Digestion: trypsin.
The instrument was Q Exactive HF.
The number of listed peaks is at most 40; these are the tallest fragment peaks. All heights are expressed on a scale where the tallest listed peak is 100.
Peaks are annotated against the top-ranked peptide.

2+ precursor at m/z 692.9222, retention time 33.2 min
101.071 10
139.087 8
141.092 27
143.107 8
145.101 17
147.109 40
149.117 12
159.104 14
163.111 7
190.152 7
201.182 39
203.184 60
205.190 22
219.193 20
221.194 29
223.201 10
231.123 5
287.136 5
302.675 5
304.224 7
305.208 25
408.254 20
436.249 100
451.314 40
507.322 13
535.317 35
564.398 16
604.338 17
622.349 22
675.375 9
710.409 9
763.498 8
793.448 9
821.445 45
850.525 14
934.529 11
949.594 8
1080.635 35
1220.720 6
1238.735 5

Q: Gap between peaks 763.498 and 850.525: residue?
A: Gap: 87.027 | Match: serine (S) | Residue mass: 87.032

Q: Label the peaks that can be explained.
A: [(101.071, "imm Q"), (287.136, "int. SAQ"), (408.254, "a1"), (436.249, "b1"), (451.314, "y1"), (507.322, "a2"), (535.317, "b2"), (564.398, "y2"), (604.338, "b3-18"), (622.349, "b3"), (675.375, "b4-18"), (763.498, "y4"), (793.448, "a5"), (821.445, "b5"), (850.525, "y5"), (934.529, "b6"), (949.594, "y6")]

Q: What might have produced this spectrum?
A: (itraq8)-MVSAQIK(itraq8) [near certain]

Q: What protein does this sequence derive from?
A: C-1-tetrahydrofolate synthase, cytoplasmic (MTHFD1, A0A452DNI3), residues 11 to 17.

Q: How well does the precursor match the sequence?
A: Since the calculated m/z is 692.9257, the error works out to -5.1 ppm.

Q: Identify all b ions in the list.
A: b1, b2, b3, b5 and b6.